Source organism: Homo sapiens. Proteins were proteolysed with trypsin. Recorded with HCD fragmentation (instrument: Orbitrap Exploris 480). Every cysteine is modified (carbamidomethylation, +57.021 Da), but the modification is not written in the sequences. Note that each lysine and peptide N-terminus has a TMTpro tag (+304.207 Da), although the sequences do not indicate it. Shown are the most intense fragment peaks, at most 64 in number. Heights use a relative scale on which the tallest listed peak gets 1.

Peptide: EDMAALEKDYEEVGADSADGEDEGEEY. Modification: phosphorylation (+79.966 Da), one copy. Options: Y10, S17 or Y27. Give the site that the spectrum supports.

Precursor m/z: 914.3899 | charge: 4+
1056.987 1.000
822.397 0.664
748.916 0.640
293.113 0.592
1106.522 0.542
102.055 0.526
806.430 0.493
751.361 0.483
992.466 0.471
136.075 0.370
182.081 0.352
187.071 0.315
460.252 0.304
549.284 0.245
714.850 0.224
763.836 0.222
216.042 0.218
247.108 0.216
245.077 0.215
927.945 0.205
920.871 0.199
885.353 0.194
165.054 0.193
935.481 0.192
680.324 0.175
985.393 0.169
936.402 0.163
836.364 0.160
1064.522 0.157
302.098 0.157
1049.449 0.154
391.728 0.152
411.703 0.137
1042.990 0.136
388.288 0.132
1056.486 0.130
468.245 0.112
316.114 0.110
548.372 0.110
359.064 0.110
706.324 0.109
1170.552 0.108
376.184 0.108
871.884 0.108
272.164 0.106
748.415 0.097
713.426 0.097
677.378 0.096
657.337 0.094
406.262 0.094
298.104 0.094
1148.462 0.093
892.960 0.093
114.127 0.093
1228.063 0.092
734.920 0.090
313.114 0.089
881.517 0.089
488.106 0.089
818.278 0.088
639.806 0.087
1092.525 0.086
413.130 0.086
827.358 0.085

Result: site Y10, EDMAALEKDY[Phospho]EEVGADSADGEDEGEEY. Y10 fits b11(2+) at 992.466, b12(2+) at 1056.987 and b13(2+) at 1106.522; the alternative, S17, fails to. Y10 accounts for b11(2+) at 992.466, b12(2+) at 1056.987 and b13(2+) at 1106.522, which Y27 cannot do.

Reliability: firm, 99%
Peaks accounted for: {"immonium E": 102.055, "immonium Y": 136.075, "y1": 182.081, "int. AD": 187.071, "immonium Y(ph)": 216.042, "int. ED": 245.077, "y2-H2O": 293.113, "int. EGE-H2O": 298.104, "int. DGE": 302.098, "int. EGE": 316.114, "int. DY[Phospho]": 359.064, "a1": 406.262, "int. DY[Phospho]E": 488.106, "b2": 549.284, "int. EKD": 677.378, "b3": 680.324, "b8(2+)": 748.916, "b4": 751.361, "b9(2+)": 806.430, "b5": 822.397, "b10(2+)": 927.945, "b6": 935.481, "b11(2+)": 992.466, "b12(2+)": 1056.987, "b7": 1064.522, "b13(2+)": 1106.522, "b15(2+)": 1170.552, "b16(2+)": 1228.063}